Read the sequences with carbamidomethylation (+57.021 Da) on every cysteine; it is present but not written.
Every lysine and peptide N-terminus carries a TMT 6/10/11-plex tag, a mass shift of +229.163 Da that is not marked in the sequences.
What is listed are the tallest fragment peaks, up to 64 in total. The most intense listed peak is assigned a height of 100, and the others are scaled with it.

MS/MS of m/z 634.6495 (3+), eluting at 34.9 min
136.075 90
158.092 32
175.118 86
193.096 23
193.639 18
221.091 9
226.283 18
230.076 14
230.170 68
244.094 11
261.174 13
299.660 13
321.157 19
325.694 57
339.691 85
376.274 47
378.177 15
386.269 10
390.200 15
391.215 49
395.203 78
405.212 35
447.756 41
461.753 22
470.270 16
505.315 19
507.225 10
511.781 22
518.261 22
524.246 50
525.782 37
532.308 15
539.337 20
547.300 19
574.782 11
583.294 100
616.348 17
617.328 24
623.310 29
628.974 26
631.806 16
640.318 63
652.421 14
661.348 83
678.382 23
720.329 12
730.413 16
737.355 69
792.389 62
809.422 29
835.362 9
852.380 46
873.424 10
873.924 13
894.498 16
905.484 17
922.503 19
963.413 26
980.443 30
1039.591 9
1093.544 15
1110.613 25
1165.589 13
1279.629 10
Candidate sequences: {"RYEMLQDNVEGYR": "high"}
Share of listed intensity explained: 73% | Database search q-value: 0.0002 | Protein match: Nucleoprotein TPR (TPR, P12270) | Location: 724-736 | Taxon: Homo sapiens | Observed mass: 1900.927 Da | Order not shown by the fragments: Y2-E3, G11-Y12
What each peak is: 136.075 [imm. Y] | 158.092 [y1-NH3+] | 175.118 [y1+] | 193.096 [internal GY-CO] | 193.639 [b1++] | 221.091 [internal GY] | 230.076 [internal DN] | 230.170 [whole tag] | 244.094 [internal QD] | 321.157 [y2-NH3+] | 339.691 [b3++] | 378.177 [y3-NH3+] | 386.269 [b1+] | 395.203 [y3+] | 405.212 [b4++] | 461.753 [b5++] | 507.225 [y4-NH3+] | 524.246 [y4+] | 525.782 [b6++] | 532.308 [b2-NH3+] | 574.782 [b7-NH3++] | 583.294 [b7++] | 623.310 [y5+] | 628.974 [precursor-NH3+++] | 631.806 [b8-NH3++] | 640.318 [b8++] | 661.348 [b3-NH3+] | 678.382 [b3+] | 720.329 [y6-NH3+] | 737.355 [y6+] | 792.389 [b4-NH3+] | 809.422 [b4+] | 835.362 [y7-NH3+] | 852.380 [y7+] | 905.484 [b5-NH3+] | 922.503 [b5+] | 963.413 [y8-NH3+] | 980.443 [y8+] | 1165.589 [b7+] | 1279.629 [b8+]

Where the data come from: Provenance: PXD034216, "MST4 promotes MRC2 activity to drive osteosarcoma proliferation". In terms of species, the sample is from Homo sapiens. Conditions of this sample: strain: SaOS-2; material: osteosarcoma cells; tmt mix: MST4 overexpression and empty vector control, three replicates each. Cleaved with trypsin. MS instrument: Orbitrap Fusion | fragmentation: HCD.